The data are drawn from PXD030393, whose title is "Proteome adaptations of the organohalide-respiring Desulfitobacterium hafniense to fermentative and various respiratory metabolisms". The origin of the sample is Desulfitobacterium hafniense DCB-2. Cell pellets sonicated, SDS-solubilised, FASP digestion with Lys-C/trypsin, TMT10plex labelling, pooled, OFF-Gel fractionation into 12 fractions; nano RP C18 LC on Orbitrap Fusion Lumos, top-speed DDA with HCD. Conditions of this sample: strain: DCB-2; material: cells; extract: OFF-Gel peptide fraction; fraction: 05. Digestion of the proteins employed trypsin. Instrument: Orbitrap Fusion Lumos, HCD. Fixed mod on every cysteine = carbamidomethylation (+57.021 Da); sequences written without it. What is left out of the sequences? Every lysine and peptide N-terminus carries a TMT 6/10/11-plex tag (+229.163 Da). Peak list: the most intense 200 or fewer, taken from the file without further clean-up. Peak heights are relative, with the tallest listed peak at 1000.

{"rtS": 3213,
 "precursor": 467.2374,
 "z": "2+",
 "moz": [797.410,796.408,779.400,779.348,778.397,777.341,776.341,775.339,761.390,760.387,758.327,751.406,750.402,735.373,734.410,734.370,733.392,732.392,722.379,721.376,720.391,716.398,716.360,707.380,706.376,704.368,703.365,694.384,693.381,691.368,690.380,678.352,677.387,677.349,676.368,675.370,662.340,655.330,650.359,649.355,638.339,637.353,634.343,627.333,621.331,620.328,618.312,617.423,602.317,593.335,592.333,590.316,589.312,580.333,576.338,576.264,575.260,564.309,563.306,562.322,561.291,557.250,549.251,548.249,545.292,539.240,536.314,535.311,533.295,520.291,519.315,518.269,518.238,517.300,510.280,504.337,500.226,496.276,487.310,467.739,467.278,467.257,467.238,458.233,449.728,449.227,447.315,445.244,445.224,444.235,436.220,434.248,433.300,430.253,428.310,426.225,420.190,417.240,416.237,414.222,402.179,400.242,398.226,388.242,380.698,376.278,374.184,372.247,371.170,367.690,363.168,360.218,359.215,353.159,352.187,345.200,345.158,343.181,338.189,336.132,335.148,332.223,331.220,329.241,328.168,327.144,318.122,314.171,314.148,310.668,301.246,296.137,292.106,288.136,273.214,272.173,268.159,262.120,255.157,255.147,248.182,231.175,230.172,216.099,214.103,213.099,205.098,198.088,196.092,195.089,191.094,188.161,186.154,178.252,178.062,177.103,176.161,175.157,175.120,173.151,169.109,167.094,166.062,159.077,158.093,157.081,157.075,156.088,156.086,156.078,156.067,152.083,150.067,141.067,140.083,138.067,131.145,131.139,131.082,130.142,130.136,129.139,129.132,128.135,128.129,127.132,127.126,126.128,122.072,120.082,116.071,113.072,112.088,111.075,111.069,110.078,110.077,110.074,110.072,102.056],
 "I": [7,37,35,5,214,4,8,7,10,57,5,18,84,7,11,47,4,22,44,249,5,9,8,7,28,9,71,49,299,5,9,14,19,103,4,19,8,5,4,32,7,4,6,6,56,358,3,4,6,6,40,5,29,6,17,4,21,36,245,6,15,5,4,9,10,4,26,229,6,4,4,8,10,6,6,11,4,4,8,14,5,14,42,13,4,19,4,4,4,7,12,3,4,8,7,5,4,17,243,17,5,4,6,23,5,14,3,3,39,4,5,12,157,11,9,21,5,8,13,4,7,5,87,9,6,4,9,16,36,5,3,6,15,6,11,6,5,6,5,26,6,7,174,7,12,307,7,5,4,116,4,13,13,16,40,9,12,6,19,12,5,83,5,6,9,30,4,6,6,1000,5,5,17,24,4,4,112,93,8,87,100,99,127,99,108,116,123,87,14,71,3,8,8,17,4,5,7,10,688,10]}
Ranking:
1. EGFGTGH (prob. 99%)
Elemental formula: C38[13C]4H61N10[15N]O13
Theoretical neutral mass: 932.4555 Da
Error: +5.1 ppm
Bonds covered: 6 of 6
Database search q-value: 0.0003
Protein match: Anaerobic ribonucleoside-triphosphate reductase (Dhaf_0351, B8G1P5)
Peptide ends: one end was not made by the enzyme
Peak labels:
156.078  y1
110.072  immonium H
620.328  b4
213.099  y2
693.381  a5
721.376  b5
563.306  b3
416.237  b2
535.311  a3
778.397  b6
230.172  intact tag
359.215  b1
129.132  reporter ion
127.126  reporter ion
195.089  y2-18
127.132  reporter ion
131.145  reporter ion
128.129  reporter ion
130.136  reporter ion
128.135  reporter ion
129.139  reporter ion
131.139  reporter ion
130.142  reporter ion
331.220  a1
126.128  reporter ion
750.402  a6
703.365  b5-18
120.082  immonium F
760.387  b6-18
621.331  b4 isotope
694.384  a5 isotope
722.379  b5 isotope
467.238  prec^2
592.333  a4
371.170  y4
314.148  y3
564.309  b3 isotope
779.400  b6 isotope
536.314  a3 isotope
141.067  GT-18 internal
388.242  a2
575.260  y6
751.406  a6 isotope
417.240  b2 isotope
467.739  prec^2 isotope
458.233  prec-18^2
360.218  b1 isotope
214.103  y2 isotope
353.159  y4-18
761.390  b6-18 isotope
545.292  b3-18
518.238  y5
102.056  immonium E
704.368  b5-18 isotope
177.103  GF-28 internal
131.082  GT-28 internal
231.175  intact tag isotope
205.098  GF internal
216.099  GTG internal
262.120  GFG internal
296.137  y3-18
288.136  y6^2
398.226  b2-18
602.317  b4-18
159.077  GT internal
593.335  a4 isotope
198.088  GTG-18 internal
363.168  GFGT internal
557.250  y6-18
332.223  a1 isotope
138.067  y1-18
576.264  y6 isotope
196.092  y2-18 isotope
500.226  y5-18